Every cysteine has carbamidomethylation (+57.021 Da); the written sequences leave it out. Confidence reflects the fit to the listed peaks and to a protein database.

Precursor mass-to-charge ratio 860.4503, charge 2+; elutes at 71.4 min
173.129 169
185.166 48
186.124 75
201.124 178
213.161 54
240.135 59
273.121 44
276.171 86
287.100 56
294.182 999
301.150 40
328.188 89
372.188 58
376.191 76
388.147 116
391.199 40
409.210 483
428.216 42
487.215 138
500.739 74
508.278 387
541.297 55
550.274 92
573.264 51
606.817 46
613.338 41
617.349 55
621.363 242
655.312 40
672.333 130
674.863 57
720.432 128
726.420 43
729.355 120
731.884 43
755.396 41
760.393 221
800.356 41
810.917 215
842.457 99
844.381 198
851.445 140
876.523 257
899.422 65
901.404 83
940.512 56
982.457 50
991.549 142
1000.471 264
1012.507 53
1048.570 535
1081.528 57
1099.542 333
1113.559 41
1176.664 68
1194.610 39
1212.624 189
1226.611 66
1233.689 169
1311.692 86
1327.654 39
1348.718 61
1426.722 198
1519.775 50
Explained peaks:
294.182 y2
409.210 y3
508.278 y4
621.363 y5
720.432 y6
876.523 y8
991.549 y9
1048.570 y10
1176.664 y11
1233.689 y12
617.349 y12++
1348.718 y13
674.863 y13++
731.884 y14++
1519.775 y15
760.393 y15++
810.917 y16++
201.124 b2
372.188 b4
487.215 b5
672.333 b7
729.355 b8
844.381 b9
901.404 b10
1000.471 b11
500.739 b11++
1099.542 b12
550.274 b12++
1212.624 b13
606.817 b13++
1311.692 b14
1426.722 b15
276.171 y2-H2O
391.199 y3-H2O
240.135 b3-H2O
655.312 b7-NH3
982.457 b11-H2O
1081.528 b12-H2O
1194.610 b13-H2O
173.129 a2
851.445 p-H2O++
185.166 int(VI-CO)
186.124 int(GK)
213.161 int(VI)
273.121 int(TGN)
287.100 int(GND)
301.150 int(DGK)
328.188 int(IVD)
388.147 int(TGND)
Rank 1: VTGNDGKGN(+0.98)GVVIVDFK (99%)
Calculated monoisotopic mass: 1718.8839 Da
Error: +1.2 ppm
Bonds covered: 15 of 16
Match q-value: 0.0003
Measured neutral mass: 1718.886 Da
Order not shown by the fragments: F16-K17

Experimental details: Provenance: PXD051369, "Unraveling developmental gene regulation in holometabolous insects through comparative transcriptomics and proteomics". The analysed material came from Bombyx mori. Experimental condition: material: whole animal; time: pupa, day 3 post-pupation; stage: pupa. Enzymatic digestion was performed using trypsin. MS/MS on Orbitrap Exploris 480, fragmentation by HCD.